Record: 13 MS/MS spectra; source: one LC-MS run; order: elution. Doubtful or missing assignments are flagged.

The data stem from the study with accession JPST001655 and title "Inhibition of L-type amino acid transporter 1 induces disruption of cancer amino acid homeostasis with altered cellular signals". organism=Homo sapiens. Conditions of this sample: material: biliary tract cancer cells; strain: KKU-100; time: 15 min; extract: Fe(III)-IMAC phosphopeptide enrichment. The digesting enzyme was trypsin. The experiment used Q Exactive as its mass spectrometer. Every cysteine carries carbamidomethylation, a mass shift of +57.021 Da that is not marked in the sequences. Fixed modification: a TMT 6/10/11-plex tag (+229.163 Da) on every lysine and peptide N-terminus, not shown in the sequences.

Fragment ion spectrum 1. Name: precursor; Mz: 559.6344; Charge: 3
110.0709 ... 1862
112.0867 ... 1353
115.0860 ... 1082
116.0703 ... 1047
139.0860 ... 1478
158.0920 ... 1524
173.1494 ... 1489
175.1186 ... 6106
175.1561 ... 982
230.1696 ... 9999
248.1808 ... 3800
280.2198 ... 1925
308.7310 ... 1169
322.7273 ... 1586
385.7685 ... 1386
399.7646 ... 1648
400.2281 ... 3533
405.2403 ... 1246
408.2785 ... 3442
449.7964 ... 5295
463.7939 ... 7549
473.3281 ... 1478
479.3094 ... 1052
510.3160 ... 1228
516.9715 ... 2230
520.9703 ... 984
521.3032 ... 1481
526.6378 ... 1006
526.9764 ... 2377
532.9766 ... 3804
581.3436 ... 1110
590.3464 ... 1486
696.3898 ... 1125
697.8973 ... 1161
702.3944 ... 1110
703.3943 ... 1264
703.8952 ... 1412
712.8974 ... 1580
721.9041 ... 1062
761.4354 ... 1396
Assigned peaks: 230.1696 intact tag, 463.7939 b5++, 175.1186 y1, 400.2281 y3, 526.9764 parent-H3PO4+++, 399.7646 b4++, 322.7273 b2++, 158.0920 y1-NH3, 590.3464 b8-H3PO4++, 112.0867 immonium R-NH3
ID: KGPGQPSS[+79.9663]PQR
Certainty: fairly high, 85%
Other candidates: KGPGQPS[+79.9663]SPQR [very low, 10%]
Share of listed intensity explained: 42%; Taxon: Homo sapiens

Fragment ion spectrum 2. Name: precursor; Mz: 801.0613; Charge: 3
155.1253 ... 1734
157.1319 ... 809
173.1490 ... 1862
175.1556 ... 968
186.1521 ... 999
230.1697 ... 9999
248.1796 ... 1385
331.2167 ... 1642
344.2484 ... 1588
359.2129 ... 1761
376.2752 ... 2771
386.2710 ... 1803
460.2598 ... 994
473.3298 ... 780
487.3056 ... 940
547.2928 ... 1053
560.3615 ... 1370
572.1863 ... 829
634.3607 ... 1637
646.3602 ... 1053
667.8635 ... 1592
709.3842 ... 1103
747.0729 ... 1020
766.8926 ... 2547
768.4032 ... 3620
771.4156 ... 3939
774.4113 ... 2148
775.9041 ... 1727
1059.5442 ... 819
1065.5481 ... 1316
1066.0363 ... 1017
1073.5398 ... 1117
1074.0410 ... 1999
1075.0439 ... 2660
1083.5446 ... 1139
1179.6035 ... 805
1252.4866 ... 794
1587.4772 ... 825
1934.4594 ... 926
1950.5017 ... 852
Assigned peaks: 230.1697 intact tag, 771.4156 y4, 768.4032 parent-H3PO4+++, 376.2752 y1, 766.8926 b10-H3PO4++, 359.2129 b1, 331.2167 a1, 634.3607 y3, 667.8635 b8++, 709.3842 b9-H3PO4++, 547.2928 b3, 646.3602 b4, 460.2598 b2, 487.3056 y2-H2O
ID: ETSVSKEDT[+79.9663]DHEEK
Certainty: fairly high, 85%
Other candidates: ETSVS[+79.9663]KEDTDHEEK [very low, 10%]
Share of listed intensity explained: 51%; Taxon: Homo sapiens

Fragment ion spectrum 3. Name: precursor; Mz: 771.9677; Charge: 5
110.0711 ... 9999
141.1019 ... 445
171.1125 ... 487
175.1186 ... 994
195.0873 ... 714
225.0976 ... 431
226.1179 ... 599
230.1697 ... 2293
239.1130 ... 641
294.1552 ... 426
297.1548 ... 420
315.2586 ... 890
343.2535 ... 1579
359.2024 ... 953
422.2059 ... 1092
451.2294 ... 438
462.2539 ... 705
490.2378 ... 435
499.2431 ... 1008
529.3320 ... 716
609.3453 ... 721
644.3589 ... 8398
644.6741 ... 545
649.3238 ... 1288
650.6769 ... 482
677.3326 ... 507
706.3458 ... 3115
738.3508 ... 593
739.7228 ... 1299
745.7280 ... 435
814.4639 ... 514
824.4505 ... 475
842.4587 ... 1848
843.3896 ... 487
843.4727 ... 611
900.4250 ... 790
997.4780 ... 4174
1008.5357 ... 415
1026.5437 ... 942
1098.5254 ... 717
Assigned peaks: 110.0711 immonium H, 644.3589 b3, 997.4780 y11, 706.3458 y8, 230.1697 intact tag, 842.4587 b5, 343.2535 b1, 649.3238 y7, 422.2059 y9++, 499.2431 y11++, 175.1186 y1, 1026.5437 b7, 315.2586 a1, 900.4250 y10, 1098.5254 y12, 529.3320 b2, 195.0873 GH internal, 226.1179 PAG internal, 814.4639 a5, 824.4505 b5-H2O, 490.2378 y11-H2O++, 225.0976 SH internal, 297.1548 PAGA internal, 1008.5357 b7-H2O
ID: IWDPTPSHT[+79.9663]PAGAATPGRGDTPGHATPGHGGATSSAR
Certainty: low, 40%
Other candidates: IWDPTPSHTPAGAAT[+79.9663]PGRGDTPGHATPGHGGATSSAR [very low, 25%]; IWDPTPSHTPAGAATPGRGDT[+79.9663]PGHATPGHGGATSSAR [very low, 20%]
Taxon: Homo sapiens

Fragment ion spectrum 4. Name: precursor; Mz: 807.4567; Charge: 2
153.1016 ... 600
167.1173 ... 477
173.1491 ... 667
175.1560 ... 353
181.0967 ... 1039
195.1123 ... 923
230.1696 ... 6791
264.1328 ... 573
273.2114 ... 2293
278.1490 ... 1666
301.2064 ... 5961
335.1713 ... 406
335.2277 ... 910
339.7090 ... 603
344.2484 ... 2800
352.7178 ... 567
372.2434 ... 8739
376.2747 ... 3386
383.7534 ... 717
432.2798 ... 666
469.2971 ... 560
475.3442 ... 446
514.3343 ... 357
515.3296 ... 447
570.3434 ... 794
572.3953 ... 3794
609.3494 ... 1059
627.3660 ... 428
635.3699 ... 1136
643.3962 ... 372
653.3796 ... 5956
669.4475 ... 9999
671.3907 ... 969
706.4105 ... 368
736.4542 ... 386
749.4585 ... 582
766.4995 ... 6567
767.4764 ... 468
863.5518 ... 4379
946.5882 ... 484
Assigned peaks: 669.4475 y4, 372.2434 b2, 230.1696 intact tag, 766.4995 y5, 301.2064 b1, 653.3796 b5-H3PO4, 863.5518 y6, 572.3953 y3, 376.2747 y1, 344.2484 a2, 273.2114 a1, 195.1123 PP internal, 570.3434 b4, 383.7534 y5++, 432.2798 y6++, 469.2971 b3, 946.5882 y7-H3PO4, 167.1173 PP-CO internal, 475.3442 y2
ID: AAPTT[+79.9663]PPPPVK
Certainty: high, 99%
Other candidates: nothing close
Share of listed intensity explained: 82%; Taxon: Homo sapiens

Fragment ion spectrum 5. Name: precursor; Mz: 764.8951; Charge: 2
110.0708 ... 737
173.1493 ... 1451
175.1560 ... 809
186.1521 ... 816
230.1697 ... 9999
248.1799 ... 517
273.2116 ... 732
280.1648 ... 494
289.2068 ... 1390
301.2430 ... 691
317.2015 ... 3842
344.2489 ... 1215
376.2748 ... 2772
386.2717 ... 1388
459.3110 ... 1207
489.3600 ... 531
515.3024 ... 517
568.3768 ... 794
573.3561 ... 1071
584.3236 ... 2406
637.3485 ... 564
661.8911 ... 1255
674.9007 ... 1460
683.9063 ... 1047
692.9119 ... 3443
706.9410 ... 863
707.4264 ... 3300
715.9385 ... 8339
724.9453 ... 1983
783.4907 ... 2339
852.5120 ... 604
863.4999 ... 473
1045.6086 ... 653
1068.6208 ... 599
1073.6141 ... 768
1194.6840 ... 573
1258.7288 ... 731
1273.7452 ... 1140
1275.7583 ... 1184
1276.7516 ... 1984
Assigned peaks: 230.1697 intact tag, 317.2015 b1, 376.2748 y1, 584.3236 b4-H3PO4, 783.4907 y5-CH4SO, 289.2068 a1, 459.3110 y2-CH4SO, 573.3561 y3-CH4SO, 637.3485 y3, 515.3024 b3
ID: SPTS[+79.9663]PLNM[+15.9949]K
Certainty: high, 99%
Other candidates: nothing close
Share of listed intensity explained: 39%; Taxon: Homo sapiens

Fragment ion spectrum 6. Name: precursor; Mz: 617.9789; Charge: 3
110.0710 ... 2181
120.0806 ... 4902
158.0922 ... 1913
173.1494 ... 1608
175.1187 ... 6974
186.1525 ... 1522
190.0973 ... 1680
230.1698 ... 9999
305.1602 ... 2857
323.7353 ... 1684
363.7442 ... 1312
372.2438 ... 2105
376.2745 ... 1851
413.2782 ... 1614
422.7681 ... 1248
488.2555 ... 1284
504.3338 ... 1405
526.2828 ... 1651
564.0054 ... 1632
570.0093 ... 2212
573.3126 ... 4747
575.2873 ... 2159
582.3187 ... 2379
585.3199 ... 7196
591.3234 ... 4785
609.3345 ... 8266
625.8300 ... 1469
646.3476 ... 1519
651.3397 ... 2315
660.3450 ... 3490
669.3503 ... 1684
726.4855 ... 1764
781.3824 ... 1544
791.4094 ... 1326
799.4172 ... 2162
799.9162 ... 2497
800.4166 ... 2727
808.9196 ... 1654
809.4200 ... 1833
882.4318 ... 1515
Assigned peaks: 230.1698 intact tag, 609.3345 y5, 585.3199 parent-H3PO4+++, 175.1187 y1, 120.0806 immonium F, 591.3234 y5-H2O, 573.3126 b7-H3PO4++, 660.3450 b9-H3PO4++, 305.1602 y2-NH3, 372.2438 b3-H3PO4++, 158.0922 y1-NH3, 781.3824 y7, 882.4318 y8
ID: SKS[+79.9663]ETGDSSIFR
Certainty: low, 60%
Other candidates: S[+79.9663]KSETGDSSIFR [very low, 35%]
Taxon: Homo sapiens

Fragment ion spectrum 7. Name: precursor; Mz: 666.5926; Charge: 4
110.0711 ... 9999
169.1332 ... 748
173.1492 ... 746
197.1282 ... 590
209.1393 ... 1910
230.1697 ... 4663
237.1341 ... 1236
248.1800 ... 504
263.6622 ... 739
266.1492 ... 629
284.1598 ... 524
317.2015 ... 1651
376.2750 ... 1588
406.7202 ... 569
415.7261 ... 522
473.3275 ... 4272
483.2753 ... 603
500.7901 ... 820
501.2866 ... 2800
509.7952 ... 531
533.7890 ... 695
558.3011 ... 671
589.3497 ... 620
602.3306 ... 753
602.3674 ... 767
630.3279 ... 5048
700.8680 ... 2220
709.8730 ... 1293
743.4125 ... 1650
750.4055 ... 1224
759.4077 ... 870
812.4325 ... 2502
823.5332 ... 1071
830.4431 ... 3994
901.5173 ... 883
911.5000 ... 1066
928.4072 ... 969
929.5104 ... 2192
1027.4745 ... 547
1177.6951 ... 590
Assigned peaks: 110.0711 immonium H, 630.3279 b4, 230.1697 intact tag, 473.3275 y2, 830.4431 b6, 501.2866 b3, 812.4325 b6-H2O, 700.8680 y11-H3PO4++, 929.5104 b7, 209.1393 VH-CO internal, 317.2015 b1, 743.4125 b5, 376.2750 y1, 237.1341 VH internal, 750.4055 y12-H3PO4++, 911.5000 b7-H2O, 901.5173 a7, 500.7901 y7-H3PO4++, 602.3306 a4, 533.7890 b8++, 558.3011 y8-H3PO4++, 483.2753 b3-H2O
ID: SPSEISVHVGIDDTSRNS[+79.9663]PK
Certainty: medium, 70%
Other candidates: SPSEISVHVGIDDTS[+79.9663]RNSPK [very low, 15%]; SPSEISVHVGIDDT[+79.9663]SRNSPK [very low, 10%]
Taxon: Homo sapiens

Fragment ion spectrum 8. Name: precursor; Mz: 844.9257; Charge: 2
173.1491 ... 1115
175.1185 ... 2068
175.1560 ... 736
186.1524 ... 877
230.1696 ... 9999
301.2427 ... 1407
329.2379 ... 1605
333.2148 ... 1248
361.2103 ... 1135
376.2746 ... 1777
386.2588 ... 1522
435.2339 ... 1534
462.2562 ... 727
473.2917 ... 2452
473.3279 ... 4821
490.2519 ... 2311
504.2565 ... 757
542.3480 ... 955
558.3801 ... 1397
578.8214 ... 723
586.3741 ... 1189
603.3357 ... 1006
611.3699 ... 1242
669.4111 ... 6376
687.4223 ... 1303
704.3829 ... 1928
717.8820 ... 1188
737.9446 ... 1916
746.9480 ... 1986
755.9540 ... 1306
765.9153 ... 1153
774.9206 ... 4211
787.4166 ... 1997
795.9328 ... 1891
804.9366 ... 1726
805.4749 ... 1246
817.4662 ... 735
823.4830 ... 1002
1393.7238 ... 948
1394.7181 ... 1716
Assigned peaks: 230.1696 intact tag, 490.2519 b2, 175.1185 y1, 704.3829 b4, 795.9328 parent-H3PO4++, 435.2339 y3, 333.2148 a1, 361.2103 b1, 603.3357 b3, 504.2565 y4-H3PO4, 817.4662 b5, 462.2562 a2, 578.8214 b8-H3PO4++
ID: MEITIRNS[+79.9663]PYR
Certainty: high, 99%
Other candidates: nothing close
Share of listed intensity explained: 35%

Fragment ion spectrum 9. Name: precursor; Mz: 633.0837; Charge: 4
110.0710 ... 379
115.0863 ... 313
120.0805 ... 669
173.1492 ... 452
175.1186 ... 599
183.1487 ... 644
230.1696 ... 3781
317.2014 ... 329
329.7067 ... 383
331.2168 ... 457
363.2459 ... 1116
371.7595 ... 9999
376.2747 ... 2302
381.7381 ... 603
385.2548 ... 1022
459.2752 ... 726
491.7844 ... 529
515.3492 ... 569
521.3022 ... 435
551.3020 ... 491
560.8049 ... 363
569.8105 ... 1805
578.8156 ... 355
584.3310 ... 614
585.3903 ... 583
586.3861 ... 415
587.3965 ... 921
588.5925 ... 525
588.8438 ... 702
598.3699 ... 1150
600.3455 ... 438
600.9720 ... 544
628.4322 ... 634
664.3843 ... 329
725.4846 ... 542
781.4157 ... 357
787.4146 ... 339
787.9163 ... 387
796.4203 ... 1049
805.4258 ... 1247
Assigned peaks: 371.7595 y4++, 230.1696 intact tag, 376.2747 y1, 598.3699 y8++, 363.2459 y4-NH3++, 459.2752 b2, 628.4322 y3-NH3, 515.3492 y2-NH3, 725.4846 y4-NH3, 491.7844 b7-H3PO4++, 331.2168 b1
ID: TQLS[+79.9663]QGRSS[+79.9663]PQLDPLRK
Certainty: medium, 65%
Other candidates: TQLSQGRS[+79.9663]S[+79.9663]PQLDPLRK [very low, 10%]; TQLS[+79.9663]QGRS[+79.9663]SPQLDPLRK [very low, 10%]
Taxon: Homo sapiens

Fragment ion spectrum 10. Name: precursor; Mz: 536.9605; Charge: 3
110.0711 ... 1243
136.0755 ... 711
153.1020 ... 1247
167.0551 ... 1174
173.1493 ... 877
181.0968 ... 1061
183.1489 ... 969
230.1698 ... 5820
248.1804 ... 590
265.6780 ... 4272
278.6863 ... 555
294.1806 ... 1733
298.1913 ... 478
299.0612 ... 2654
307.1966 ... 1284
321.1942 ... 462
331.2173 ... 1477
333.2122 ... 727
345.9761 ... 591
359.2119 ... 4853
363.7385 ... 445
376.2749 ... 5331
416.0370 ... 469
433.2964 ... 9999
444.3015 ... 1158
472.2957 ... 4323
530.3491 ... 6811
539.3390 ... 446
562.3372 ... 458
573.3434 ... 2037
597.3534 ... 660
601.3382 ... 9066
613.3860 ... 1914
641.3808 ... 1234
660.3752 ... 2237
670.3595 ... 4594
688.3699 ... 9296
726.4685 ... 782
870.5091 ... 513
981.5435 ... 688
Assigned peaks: 433.2964 y2, 688.3699 b4, 601.3382 b3, 530.3491 y3, 230.1698 intact tag, 376.2749 y1, 359.2119 b1, 670.3595 b4-H2O, 472.2957 b2, 265.6780 y3++, 660.3752 a4, 573.3434 a3, 613.3860 y4-H3PO4, 331.2173 a1, 307.1966 y4-H3PO4++, 444.3015 a2, 726.4685 y5-H3PO4, 981.5435 b7-H3PO4, 363.7385 y5-H3PO4++
ID: ELESPLT[+79.9663]PGK
Certainty: high, 99%
Other candidates: nothing close
Share of listed intensity explained: 80%; Taxon: Homo sapiens

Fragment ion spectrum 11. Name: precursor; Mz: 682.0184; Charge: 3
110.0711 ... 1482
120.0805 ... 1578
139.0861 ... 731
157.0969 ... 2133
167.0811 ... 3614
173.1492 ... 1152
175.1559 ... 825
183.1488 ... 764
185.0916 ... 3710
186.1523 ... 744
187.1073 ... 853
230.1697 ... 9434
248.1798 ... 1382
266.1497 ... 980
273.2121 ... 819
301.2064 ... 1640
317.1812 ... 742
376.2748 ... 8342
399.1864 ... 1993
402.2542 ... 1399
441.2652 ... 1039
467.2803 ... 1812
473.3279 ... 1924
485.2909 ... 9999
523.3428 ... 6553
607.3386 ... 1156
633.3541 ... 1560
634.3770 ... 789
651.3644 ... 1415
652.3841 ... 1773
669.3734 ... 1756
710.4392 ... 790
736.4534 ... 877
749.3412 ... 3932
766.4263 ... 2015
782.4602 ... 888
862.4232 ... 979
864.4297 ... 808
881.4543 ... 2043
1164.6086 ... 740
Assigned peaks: 485.2909 b3-H3PO4, 230.1697 intact tag, 376.2748 y1, 523.3428 y2, 749.3412 b5-H2O, 185.0916 PS internal, 167.0811 PS-H2O internal, 157.0969 PS-CO internal, 881.4543 y5, 766.4263 y4, 399.1864 PSVD internal, 652.3841 y3, 669.3734 b5-H3PO4, 301.2064 b1, 120.0805 immonium F, 402.2542 b2, 862.4232 b6-H2O, 782.4602 b6-H3PO4, 187.1073 SV internal, 273.2121 a1, 864.4297 y5-NH3, 634.3770 y3-H2O, 1164.6086 y8
ID: ATT[+79.9663]PSLPSVDNEFK
Certainty: high, 98%
Other candidates: nothing close
Share of listed intensity explained: 78%; Taxon: Homo sapiens

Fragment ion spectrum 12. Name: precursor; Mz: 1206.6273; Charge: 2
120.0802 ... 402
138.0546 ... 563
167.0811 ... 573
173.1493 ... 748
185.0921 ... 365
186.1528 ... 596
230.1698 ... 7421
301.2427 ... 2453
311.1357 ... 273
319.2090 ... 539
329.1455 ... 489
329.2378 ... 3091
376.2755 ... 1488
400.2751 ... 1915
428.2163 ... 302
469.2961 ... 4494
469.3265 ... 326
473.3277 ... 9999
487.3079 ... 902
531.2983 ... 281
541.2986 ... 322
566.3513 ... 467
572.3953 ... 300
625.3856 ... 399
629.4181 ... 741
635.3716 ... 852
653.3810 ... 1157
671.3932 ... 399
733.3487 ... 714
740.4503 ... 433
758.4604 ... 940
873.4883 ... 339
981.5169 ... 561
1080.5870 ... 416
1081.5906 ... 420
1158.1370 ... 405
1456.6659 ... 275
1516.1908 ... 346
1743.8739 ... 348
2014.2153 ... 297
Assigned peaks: 473.3277 y2, 230.1698 intact tag, 469.2961 b3-H3PO4, 329.2378 b1, 301.2427 a1, 400.2751 b2, 376.2755 y1, 653.3810 b5-H3PO4, 758.4604 y5, 629.4181 y4, 733.3487 b5-H2O, 167.0811 PS-H2O internal, 981.5169 b9-H3PO4, 329.1455 SPSG internal, 566.3513 b4-H3PO4, 740.4503 y5-H2O, 1081.5906 b10-H3PO4 iso1, 1080.5870 b10-H3PO4, 120.0802 immonium F, 185.0921 PS internal, 873.4883 y6, 541.2986 PSGSVL internal, 428.2163 PSGSV internal, 572.3953 y3
ID: VAS[+79.9663]PSPSGSVLFTDEGVPK
Certainty: medium, 70%
Other candidates: VASPSPSGS[+79.9663]VLFTDEGVPK [very low, 10%]; VASPSPS[+79.9663]GSVLFTDEGVPK [very low, 10%]; VASPS[+79.9663]PSGSVLFTDEGVPK [very low, 10%]
Taxon: Homo sapiens

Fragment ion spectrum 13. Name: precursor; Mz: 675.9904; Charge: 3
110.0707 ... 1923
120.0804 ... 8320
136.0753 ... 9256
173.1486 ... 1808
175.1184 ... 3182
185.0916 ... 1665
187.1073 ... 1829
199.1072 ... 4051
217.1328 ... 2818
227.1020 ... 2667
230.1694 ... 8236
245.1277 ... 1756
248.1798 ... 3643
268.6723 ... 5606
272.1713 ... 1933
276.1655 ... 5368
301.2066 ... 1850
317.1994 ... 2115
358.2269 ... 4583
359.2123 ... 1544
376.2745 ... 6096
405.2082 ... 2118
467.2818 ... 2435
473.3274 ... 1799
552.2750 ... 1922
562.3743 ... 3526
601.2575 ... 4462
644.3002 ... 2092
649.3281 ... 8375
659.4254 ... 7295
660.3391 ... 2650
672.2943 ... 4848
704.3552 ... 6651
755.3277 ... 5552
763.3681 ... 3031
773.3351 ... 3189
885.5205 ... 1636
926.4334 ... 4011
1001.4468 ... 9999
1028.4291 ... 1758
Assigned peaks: 1001.4468 b6, 136.0753 immonium Y, 649.3281 y5, 120.0804 immonium F, 230.1694 intact tag, 755.3277 b4-H2O, 276.1655 y2, 672.2943 b3, 358.2269 b1, 601.2575 b2, 926.4334 y7, 773.3351 b4, 175.1184 y1, 763.3681 y6, 217.1328 PF-CO internal, 405.2082 y3, 644.3002 a3, 552.2750 y4, 245.1277 PF internal
ID: QY[+79.9663]ATLDVYNPFETR
Certainty: high, 99%
Other candidates: nothing close
Share of listed intensity explained: 59%; Taxon: Homo sapiens